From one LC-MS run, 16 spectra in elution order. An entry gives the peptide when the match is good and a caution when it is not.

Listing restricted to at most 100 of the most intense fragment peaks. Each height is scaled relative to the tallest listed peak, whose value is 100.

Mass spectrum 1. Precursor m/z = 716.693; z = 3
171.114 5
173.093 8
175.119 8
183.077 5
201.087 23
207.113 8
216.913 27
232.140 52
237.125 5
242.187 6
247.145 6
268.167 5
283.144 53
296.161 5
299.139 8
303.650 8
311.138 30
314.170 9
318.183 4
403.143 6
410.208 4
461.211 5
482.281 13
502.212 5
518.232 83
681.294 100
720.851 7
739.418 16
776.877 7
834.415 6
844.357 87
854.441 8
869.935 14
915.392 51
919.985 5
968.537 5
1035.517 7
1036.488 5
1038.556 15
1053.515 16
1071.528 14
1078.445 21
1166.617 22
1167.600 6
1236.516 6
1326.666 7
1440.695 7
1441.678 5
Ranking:
1. YFVAVQNC(+57.02)GAALDKEGHLR (prob. 99%)
Modified residues: carbamidomethylation on C8
Calculated monoisotopic mass: 2147.0582 Da
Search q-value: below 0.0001
Precursor neutral mass: 2147.057 Da
Order not shown by the fragments: Y1-F2, V5-Q6, G9-A10, A11-L12, K14-E15, G16-L18
Peak labels:
175.119	y1
482.281	y4
739.418	y6
854.441	y7
1038.556	y9
1166.617	y11
1326.666	y12
1440.695	y13
720.851	y13++
834.415	y15++
869.935	y16++
311.138	b2
410.208	b3
283.144	a2
Further peaks fit a co-eluting peptide: EAILKNEDGTYAYYGNDGR/3 at m/z 717.00, with b2 201.087, y2 232.140, b3 314.170, y4 461.211, y5 518.232, y6 681.294, y7 844.357, y8 915.392, b10 1071.528, y11 1236.516

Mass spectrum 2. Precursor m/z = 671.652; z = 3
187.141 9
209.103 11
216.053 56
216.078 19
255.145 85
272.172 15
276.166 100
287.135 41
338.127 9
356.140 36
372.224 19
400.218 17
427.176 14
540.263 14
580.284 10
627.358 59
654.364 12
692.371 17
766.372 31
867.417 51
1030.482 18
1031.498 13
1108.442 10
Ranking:
1. SMHALEEGKYTFEVDTR (prob. 90%)
Modified residues: none
Calculated monoisotopic mass: 2011.9309 Da
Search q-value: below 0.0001
Precursor neutral mass: 2011.934 Da
Order not shown by the fragments: S1-H3, E6-K9, F12-D15, T16-R17
Peak labels:
276.166	y2
766.372	y6
867.417	y7
1030.482	y8
356.140	b3
427.176	b4
540.263	b5
338.127	b3-H2O
209.103	int HA

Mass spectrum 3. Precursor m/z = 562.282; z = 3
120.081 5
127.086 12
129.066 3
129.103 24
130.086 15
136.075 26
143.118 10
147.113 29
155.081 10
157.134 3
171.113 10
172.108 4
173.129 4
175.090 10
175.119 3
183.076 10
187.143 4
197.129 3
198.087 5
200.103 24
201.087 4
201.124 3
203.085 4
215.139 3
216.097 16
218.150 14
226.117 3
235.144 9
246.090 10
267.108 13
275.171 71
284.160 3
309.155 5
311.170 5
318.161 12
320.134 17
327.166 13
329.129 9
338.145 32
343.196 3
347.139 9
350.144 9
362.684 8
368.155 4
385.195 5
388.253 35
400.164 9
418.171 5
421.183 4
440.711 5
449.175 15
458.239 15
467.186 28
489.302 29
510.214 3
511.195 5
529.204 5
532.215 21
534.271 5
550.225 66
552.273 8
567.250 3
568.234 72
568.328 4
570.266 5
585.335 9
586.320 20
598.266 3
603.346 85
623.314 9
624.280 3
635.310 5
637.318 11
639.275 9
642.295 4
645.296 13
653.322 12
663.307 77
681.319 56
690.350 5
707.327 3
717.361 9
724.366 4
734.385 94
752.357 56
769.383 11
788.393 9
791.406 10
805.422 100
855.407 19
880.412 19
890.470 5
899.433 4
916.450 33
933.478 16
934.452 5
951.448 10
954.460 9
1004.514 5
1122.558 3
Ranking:
1. EAHETIAQAMNTIGAK (prob. 99%)
Modified residues: none
Calculated monoisotopic mass: 1683.8250 Da
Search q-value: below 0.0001
Precursor neutral mass: 1683.824 Da
Order not shown by the fragments: E1-A2
Peak labels:
147.113	y1
218.150	y2
275.171	y3
388.253	y4
489.302	y5
603.346	y6
734.385	y7
805.422	y8
933.478	y9
1004.514	y10
201.087	b2
338.145	b3
467.186	b4
568.234	b5
681.319	b6
752.357	b7
880.412	b8
440.711	b8++
951.448	b9
129.103	y1-H2O
130.086	y1-NH3
201.124	y2-NH3
585.335	y6-H2O
586.320	y6-NH3
717.361	y7-NH3
788.393	y8-NH3
916.450	y9-NH3
458.239	y9-H2O++
769.383	y15-H2O++
183.076	b2-H2O
320.134	b3-H2O
449.175	b4-H2O
550.225	b5-H2O
663.307	b6-H2O
653.322	a6
724.366	a7
129.066	int GA
143.118	int IG-CO
171.113	int IG
172.108	int AQ-CO
175.090	int AM-CO
187.143	int TI-CO
197.129	int TI-H2O
198.087	int NT-H2O
200.103	int AQ
203.085	int AM
215.139	int TI
216.097	int NT
246.090	int MN
267.108	int HE
329.129	int MNT-H2O
343.196	int TIGA
347.139	int MNT
350.144	int HET-H2O
368.155	int HET
418.171	int AMNT

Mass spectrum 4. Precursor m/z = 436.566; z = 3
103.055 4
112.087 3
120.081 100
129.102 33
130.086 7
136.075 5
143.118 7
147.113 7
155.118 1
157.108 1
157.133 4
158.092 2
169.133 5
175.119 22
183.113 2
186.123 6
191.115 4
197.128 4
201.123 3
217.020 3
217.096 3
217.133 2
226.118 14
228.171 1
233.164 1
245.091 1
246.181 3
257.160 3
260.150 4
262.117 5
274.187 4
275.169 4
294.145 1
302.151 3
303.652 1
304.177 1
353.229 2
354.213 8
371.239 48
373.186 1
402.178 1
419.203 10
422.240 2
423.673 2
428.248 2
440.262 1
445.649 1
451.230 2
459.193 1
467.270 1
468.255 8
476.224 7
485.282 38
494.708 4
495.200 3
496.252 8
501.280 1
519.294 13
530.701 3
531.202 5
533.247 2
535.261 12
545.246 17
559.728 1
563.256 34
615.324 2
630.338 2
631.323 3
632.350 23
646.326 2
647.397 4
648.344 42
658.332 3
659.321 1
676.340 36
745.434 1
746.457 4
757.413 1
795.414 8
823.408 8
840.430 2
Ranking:
1. RFDGSLFNPVR (prob. 99%)
Modified residues: none
Calculated monoisotopic mass: 1306.6782 Da
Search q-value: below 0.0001
Precursor neutral mass: 1306.676 Da
Order not shown by the fragments: R1-F2
Peak labels:
175.119	y1
274.187	y2
371.239	y3
186.123	y3++
485.282	y4
632.350	y5
745.434	y6
304.177	b2
419.203	b3
476.224	b4
563.256	b5
676.340	b6
823.408	b7
157.108	y1-H2O
158.092	y1-NH3
257.160	y2-NH3
353.229	y3-H2O
354.213	y3-NH3
467.270	y4-H2O
468.255	y4-NH3
615.324	y5-NH3
402.178	b3-NH3
459.193	b4-NH3
545.246	b5-H2O
658.332	b6-H2O
535.261	a5
648.344	a6
795.414	a7
169.133	int PV-CO
183.113	int SL-H2O
197.128	int PV
201.123	int SL
262.117	int FN
112.087	immonium R-NH3
120.081	immonium F
Further peaks fit a co-eluting peptide: KAIDKLTDIVKPFGAK/4 at m/z 436.76, with y1 147.113, y3 275.169, y4 422.240, b4 428.248, y5 519.294, y7 746.457

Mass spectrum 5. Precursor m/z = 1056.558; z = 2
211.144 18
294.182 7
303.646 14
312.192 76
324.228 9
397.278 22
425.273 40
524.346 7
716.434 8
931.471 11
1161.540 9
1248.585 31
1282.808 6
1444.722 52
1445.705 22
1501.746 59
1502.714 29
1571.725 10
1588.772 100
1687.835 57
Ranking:
1. TPLIVSGPVSTETNQLYHR (prob. 90%)
Modified residues: none
Calculated monoisotopic mass: 2111.1011 Da
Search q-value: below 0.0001
Precursor neutral mass: 2111.101 Da
Order not shown by the fragments: T1-L3, P8-V9, S10-E12, T13-R19
Peak labels:
931.471	y7
1248.585	y10
1444.722	y12
1501.746	y13
1588.772	y14
1687.835	y15
312.192	b3
425.273	b4
524.346	b5
1571.725	y14-NH3
294.182	b3-H2O
397.278	a4
211.144	int PL
324.228	int PLI

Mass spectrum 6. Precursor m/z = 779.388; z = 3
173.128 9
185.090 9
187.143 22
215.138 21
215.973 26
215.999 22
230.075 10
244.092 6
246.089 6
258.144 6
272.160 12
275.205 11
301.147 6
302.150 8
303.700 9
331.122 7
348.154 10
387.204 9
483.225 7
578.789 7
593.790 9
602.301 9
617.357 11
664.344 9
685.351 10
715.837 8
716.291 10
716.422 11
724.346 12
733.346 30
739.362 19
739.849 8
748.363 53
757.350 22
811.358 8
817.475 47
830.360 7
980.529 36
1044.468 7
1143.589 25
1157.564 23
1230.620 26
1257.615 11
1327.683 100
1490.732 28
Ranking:
1. ITDNMTGIYPSYYTVENVKK (prob. 99%)
Modified residues: none
Calculated monoisotopic mass: 2335.1406 Da
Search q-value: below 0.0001
Precursor neutral mass: 2335.142 Da
Order not shown by the fragments: I1-T2, D3-I8, E16-V18
Peak labels:
275.205	y2
617.357	y5
716.422	y6
817.475	y7
980.529	y8
1143.589	y9
1230.620	y10
1327.683	y11
664.344	y11++
1490.732	y12
215.138	b2
716.291	b7-NH3
187.143	a2
185.090	int PS
230.075	int DN
244.092	int EN
246.089	int NM
272.160	int TGI
331.122	int TDN
348.154	int YPS

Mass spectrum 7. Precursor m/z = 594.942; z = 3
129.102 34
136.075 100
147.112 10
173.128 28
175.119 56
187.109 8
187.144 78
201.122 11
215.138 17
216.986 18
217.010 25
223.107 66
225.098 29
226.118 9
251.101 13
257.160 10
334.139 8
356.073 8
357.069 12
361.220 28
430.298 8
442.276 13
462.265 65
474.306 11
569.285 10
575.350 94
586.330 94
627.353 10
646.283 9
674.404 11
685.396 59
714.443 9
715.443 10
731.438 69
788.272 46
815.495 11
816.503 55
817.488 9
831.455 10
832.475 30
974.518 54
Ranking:
1. SHM(+15.99)DWDYTGVLTSVR (prob. 99%)
Modified residues: oxidation on M3
Calculated monoisotopic mass: 1781.8043 Da
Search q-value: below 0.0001
Precursor neutral mass: 1781.804 Da
Order not shown by the fragments: S1-H2, M3-D6, G9-V10, S13-V14
Peak labels:
175.119	y1
361.220	y3
462.265	y4
575.350	y5
731.438	y7
832.475	y8
225.098	b2
788.272	b6
257.160	y2-NH3
187.109	int SV
187.144	int LT-CO
215.138	int LT
136.075	immonium Y

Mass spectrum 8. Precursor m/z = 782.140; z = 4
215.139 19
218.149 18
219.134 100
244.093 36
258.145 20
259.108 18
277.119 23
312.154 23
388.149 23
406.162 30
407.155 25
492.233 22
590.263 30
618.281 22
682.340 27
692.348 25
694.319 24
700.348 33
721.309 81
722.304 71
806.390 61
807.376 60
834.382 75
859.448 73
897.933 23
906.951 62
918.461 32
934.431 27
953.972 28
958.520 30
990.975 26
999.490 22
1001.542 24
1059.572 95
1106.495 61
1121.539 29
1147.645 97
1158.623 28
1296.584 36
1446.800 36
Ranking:
1. QEIETVYAGDIAAAVGLKETTTGDSLTDEK (prob. 90%)
Modified residues: none
Calculated monoisotopic mass: 3124.5299 Da
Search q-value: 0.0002
Precursor neutral mass: 3124.531 Da
Order not shown by the fragments: Q1-V6, Y7-D10, A13-K18, E19-G23, S25-L26, T27-K30
Peak labels:
492.233	y4
692.348	y6
807.376	y7
1296.584	y12
918.461	y18++
953.972	y19++
700.348	b6
1106.495	b10
258.145	y2-H2O
682.340	b6-H2O
244.093	int AGD
407.155	int YAGD

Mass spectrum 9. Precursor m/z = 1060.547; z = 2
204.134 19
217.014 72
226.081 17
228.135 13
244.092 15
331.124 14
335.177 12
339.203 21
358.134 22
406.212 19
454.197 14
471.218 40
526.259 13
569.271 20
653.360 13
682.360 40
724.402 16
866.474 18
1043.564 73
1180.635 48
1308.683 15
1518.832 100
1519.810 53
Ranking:
1. INQDMPLQSNIAILYAMGK (prob. 99%)
Modified residues: none
Calculated monoisotopic mass: 2119.0806 Da
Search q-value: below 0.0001
Precursor neutral mass: 2119.079 Da
Order not shown by the fragments: I1-N2, Q3-D4, P6-L7, S9-I11, A12-I13, G18-K19
Peak labels:
204.134	y2
335.177	y3
406.212	y4
569.271	y5
682.360	y6
866.474	y8
1180.635	y11
1308.683	y12
1518.832	y14
228.135	b2
471.218	b4
454.197	b4-NH3
244.092	int QD
339.203	int PLQ
358.134	int NQD
653.360	int PLQSNI

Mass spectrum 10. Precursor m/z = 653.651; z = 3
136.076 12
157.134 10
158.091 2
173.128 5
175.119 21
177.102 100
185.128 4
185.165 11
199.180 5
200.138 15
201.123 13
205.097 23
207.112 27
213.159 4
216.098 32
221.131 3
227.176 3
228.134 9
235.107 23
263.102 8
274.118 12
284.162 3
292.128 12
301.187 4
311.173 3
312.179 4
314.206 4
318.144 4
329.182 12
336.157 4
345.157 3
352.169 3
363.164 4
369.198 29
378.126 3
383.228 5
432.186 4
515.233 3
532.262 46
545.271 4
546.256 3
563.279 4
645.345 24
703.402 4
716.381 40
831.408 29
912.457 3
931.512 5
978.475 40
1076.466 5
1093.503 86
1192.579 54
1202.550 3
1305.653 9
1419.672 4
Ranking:
1. GFSFTNLVDFDALYGHR (prob. 99%)
Modified residues: none
Calculated monoisotopic mass: 1957.9323 Da
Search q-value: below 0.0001
Precursor neutral mass: 1957.931 Da
Order not shown by the fragments: G1-F2, F4-N6
Peak labels:
175.119	y1
312.179	y2
369.198	y3
532.262	y4
645.345	y5
716.381	y6
831.408	y7
978.475	y8
1093.503	y9
1192.579	y10
1305.653	y11
205.097	b2
292.128	b3
158.091	y1-NH3
352.169	y3-NH3
515.233	y4-NH3
274.118	b3-H2O
177.102	a2
157.134	int AL-CO
185.128	int AL
185.165	int LV-CO
200.138	int NL-CO
207.112	int FS-CO
213.159	int LV
216.098	int TN
228.134	int NL
235.107	int FS
263.102	int DF
311.173	int TNL-H2O
318.144	int SFT-H2O
329.182	int TNL
336.157	int SFT
345.157	int FTN-H2O
363.164	int FTN
378.126	int DFD
136.076	immonium Y

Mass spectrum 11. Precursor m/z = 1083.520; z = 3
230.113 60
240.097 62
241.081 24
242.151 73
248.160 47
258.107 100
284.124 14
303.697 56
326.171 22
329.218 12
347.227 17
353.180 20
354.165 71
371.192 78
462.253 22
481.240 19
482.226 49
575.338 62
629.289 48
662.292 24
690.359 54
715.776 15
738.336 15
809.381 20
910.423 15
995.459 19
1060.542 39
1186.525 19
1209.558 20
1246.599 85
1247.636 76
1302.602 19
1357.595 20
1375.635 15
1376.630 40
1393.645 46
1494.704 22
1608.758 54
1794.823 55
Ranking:
1. QEIQFADGSVEHLWNTFGEEQIDLDVTK (prob. 90%)
Modified residues: none
Calculated monoisotopic mass: 3247.5310 Da
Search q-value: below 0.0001
Precursor neutral mass: 3247.538 Da
Order not shown by the fragments: Q1-E2, F5-L13, G18-E19, E20-I22, T27-K28
Peak labels:
248.160	y2
347.227	y3
462.253	y4
575.338	y5
690.359	y6
1060.542	y9
1246.599	y11
1393.645	y12
1494.704	y13
1608.758	y14
1794.823	y15
1375.635	y24++
258.107	b2
371.192	b3
329.218	y3-H2O
1376.630	y12-NH3
240.097	b2-H2O
241.081	b2-NH3
353.180	b3-H2O
354.165	b3-NH3
481.240	b4-H2O
482.226	b4-NH3
629.289	b5-NH3
1186.525	b11-H2O
662.292	b12-H2O++
230.113	a2

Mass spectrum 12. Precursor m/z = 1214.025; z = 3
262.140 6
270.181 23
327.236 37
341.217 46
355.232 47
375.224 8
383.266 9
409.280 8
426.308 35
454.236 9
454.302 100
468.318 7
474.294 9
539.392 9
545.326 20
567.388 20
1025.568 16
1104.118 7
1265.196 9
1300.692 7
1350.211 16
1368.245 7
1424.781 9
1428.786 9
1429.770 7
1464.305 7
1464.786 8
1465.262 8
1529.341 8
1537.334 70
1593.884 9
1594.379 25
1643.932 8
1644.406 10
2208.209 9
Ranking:
1. AIGLVIPELNGKLDGAAQRVPVPTGSVTELVAVLDK (prob. 90%)
Modified residues: none
Calculated monoisotopic mass: 3639.0611 Da
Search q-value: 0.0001
Precursor neutral mass: 3639.053 Da
Order not shown by the fragments: A1-L4, P7-D14, G15-V22, P23-V31, D35-K36
Peak labels:
262.140	y2
375.224	y3
474.294	y4
545.326	y5
1428.786	y14
1104.118	y22++
1537.334	y30++
1593.884	y31++
355.232	b4
454.302	b5
567.388	b6
327.236	a4
426.308	a5
539.392	a6
270.181	int GLV
383.266	int IGLV
1594.379	y31++ 13C

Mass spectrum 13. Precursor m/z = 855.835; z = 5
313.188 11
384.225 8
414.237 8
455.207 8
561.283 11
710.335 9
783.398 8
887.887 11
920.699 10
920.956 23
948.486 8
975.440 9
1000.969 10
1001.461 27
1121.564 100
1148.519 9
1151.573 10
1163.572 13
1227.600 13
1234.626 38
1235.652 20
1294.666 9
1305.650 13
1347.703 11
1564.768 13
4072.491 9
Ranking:
1. ALAQLTPEIDAFYQKHWDEDILLGC(+57.02)ILPWKAEAYEK (prob. 60%)
2. another sequence or form (prob. 40%)
Precursor neutral mass: 4274.139 Da
Peak labels:
710.335	y6
1121.564	y9
561.283	y9++
1234.626	y10
1564.768	y13
384.225	b4
313.188	int LAQ
414.237	int AQLT

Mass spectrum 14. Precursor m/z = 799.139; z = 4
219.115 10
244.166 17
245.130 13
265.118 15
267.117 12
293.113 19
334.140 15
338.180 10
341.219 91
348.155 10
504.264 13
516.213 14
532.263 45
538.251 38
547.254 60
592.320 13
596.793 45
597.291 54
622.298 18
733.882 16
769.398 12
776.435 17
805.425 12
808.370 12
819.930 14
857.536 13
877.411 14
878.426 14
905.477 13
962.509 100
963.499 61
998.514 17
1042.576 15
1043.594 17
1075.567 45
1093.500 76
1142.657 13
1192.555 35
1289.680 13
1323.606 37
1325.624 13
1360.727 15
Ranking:
1. SIHGHPTFSEVMYEAFADVLGEAIHNPPK (prob. 99%)
Modified residues: none
Calculated monoisotopic mass: 3192.5339 Da
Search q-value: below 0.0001
Precursor neutral mass: 3192.527 Da
Order not shown by the fragments: S1-H3, G4-H5, P6-E10, Y13-E14, A15-F16, D18-L20, A23-I24, H25-N26, P28-K29
Peak labels:
244.166	y2
341.219	y3
592.320	y5
776.435	y7
905.477	y8
962.509	y9
1289.680	y12
1360.727	y13
338.180	b3
532.263	b5
1093.500	b10
547.254	b10++
1192.555	b11
596.793	b11++
1323.606	b12
808.370	b14++
538.251	b10-H2O++
504.264	a5
219.115	int AF
265.118	int YE-CO
293.113	int YE
334.140	int FAD
348.155	int EAF
597.291	b11++ 13C

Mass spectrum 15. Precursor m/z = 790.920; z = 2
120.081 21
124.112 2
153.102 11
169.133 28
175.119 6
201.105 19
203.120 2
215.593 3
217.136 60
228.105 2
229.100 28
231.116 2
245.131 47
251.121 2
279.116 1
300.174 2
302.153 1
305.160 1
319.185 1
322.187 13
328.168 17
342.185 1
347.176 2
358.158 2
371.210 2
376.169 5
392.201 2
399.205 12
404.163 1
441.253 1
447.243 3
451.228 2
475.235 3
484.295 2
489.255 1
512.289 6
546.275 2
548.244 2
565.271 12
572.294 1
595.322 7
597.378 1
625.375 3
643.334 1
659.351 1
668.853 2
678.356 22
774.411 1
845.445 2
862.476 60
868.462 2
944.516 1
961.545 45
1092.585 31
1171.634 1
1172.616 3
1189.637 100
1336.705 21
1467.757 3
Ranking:
1. IMFPMVALLNEFR (prob. 99%)
Modified residues: none
Calculated monoisotopic mass: 1579.8255 Da
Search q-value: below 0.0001
Precursor neutral mass: 1579.825 Da
Order not shown by the fragments: A7-L8
Peak labels:
175.119	y1
322.187	y2
451.228	y3
565.271	y4
678.356	y5
862.476	y7
961.545	y8
1092.585	y9
1189.637	y10
595.322	y10++
1336.705	y11
668.853	y11++
1467.757	y12
245.131	b2
392.201	b3
489.255	b4
305.160	y2-NH3
548.244	y4-NH3
774.411	y6-NH3
845.445	y7-NH3
944.516	y8-NH3
1171.634	y10-H2O
1172.616	y10-NH3
217.136	a2
201.105	int PM-CO
203.120	int MV-CO
229.100	int PM
231.116	int MV
251.121	int MF-CO
279.116	int MF
302.153	int MVA
328.168	int PMV
376.169	int MFP
399.205	int PMVA
475.235	int FPMV
512.289	int PMVAL
625.375	int PMVALL
120.081	immonium F

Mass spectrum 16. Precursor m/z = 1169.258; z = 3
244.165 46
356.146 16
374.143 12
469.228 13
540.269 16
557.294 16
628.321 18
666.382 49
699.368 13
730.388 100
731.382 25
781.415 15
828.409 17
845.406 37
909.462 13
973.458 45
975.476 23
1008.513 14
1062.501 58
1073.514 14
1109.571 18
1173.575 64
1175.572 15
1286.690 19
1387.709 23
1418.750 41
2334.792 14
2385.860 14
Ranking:
1. DAEKLAAEFSPEELAQYILTLTVQDPEM(+15.99)LPK (prob. 90%)
Modified residues: oxidation on M28
Calculated monoisotopic mass: 3504.7586 Da
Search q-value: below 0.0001
Precursor neutral mass: 3504.752 Da
Order not shown by the fragments: D1-L5, P11-E12, E13-L19, T22-V23, P26-L29, P30-K31
Peak labels:
244.165	y2
730.388	y6
845.406	y7
973.458	y8
1173.575	y10
1286.690	y11
1387.709	y12
1109.571	y19++
557.294	b5
628.321	b6
699.368	b7
828.409	b8
975.476	b9
1062.501	b10
666.382	y6-CH4SO
909.462	y8-CH4SO
540.269	b5-NH3
356.146	int PEE
469.228	int PEEL

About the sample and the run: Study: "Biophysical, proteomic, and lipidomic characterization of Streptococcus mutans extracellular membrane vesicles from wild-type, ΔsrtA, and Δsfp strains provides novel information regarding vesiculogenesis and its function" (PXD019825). The biological source of the sample is Streptococcus mutans serotype C. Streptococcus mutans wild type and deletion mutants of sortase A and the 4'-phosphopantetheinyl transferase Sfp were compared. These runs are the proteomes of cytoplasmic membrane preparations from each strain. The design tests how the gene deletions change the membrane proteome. Sample details: material: cytoplasmic membrane; medium: Terleckyj defined medium; genotype: srtA deletion. Digested with trypsin. Acquired on Q Exactive HF.